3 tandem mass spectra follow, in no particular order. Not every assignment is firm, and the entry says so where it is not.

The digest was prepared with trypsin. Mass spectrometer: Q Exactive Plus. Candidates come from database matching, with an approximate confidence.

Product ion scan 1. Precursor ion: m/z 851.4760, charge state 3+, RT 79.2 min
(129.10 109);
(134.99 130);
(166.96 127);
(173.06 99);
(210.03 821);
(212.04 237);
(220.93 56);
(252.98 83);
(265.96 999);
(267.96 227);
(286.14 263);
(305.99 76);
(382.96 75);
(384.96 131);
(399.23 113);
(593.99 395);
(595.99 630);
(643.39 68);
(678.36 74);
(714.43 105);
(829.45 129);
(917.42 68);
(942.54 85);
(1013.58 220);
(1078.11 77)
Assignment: [Carbamyl]-ELIIGDRQTGKTALAIDAIINQR
Reliability: less likely, 35%
Alternatives: -
Matched peaks: 643.39 [y_5]; 714.43 [y_6]; 829.45 [y_7]; 942.54 [y_8]; 1013.58 [y_9]; 173.06 [b_1]; 286.14 [b_2]; 399.23 [b_3]; 678.36 [b_12 2+]

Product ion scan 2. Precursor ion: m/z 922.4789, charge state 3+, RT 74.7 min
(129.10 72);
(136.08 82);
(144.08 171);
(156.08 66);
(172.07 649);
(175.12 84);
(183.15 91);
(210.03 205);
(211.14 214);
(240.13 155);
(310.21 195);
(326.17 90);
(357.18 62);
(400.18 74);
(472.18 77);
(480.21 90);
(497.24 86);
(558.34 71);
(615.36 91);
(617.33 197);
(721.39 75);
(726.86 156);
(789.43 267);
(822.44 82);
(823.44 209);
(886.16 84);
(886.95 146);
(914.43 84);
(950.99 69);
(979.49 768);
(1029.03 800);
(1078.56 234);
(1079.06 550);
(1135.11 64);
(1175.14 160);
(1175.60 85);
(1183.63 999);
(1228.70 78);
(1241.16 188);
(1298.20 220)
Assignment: [Carbamyl]-QLDPLVVGQEHYDTARGVQSILQR
Reliability: highly likely, 85%
Alternatives: -
Mods: carbamylation on the N-terminus; Explained intensity: 76%; Residues the ladder does not order: H11-D13, T14-I21, L22-Q23
Matched peaks: 175.12 [y_1]; 1228.70 [y_11]; 822.44 [y_14 2+]; 886.95 [y_15 2+]; 950.99 [y_16 2+]; 979.49 [y_17 2+]; 1029.03 [y_18 2+]; 1078.56 [y_19 2+]; 1135.11 [y_20 2+]; 1183.63 [y_21 2+]; 789.43 [y_21 3+]; 1241.16 [y_22 2+]; 172.07 [b_1]; 400.18 [b_3]; 497.24 [b_4]; 1175.60 [b_21 2+]; 480.21 [b_4-NH3]; 144.08 [a_1]; 183.15 [int. PL-CO]; 211.14 [int. PL]; 310.21 [int. PLV]; 326.17 [int. LDP]; 136.08 [immonium Y]; 1079.06 [y_19 2+ 13C]

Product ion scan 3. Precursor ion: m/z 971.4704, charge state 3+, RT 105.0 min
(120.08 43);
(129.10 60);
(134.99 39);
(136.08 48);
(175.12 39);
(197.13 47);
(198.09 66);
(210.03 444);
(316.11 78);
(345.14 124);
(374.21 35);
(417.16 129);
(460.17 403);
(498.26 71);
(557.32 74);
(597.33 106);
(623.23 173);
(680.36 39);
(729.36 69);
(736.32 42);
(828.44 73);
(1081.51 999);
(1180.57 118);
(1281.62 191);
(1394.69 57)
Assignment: [Carbamyl]-TAEDYLGEPVTEAVITVPAYFNDAQR
Reliability: about even, 40%
Alternatives: -
Matched peaks: 175.12 [y_1]; 374.21 [y_3]; 1081.51 [y_9]; 1180.57 [y_10]; 1281.62 [y_11]; 1394.69 [y_12]; 345.14 [b_3]; 460.17 [b_4]; 623.23 [b_5]; 736.32 [b_6]; 198.09 [b_2-H2O]; 197.13 [int. PV]; 316.11 [int. AED]; 498.26 [int. PVTEA]; 120.08 [immonium F]; 136.08 [immonium Y]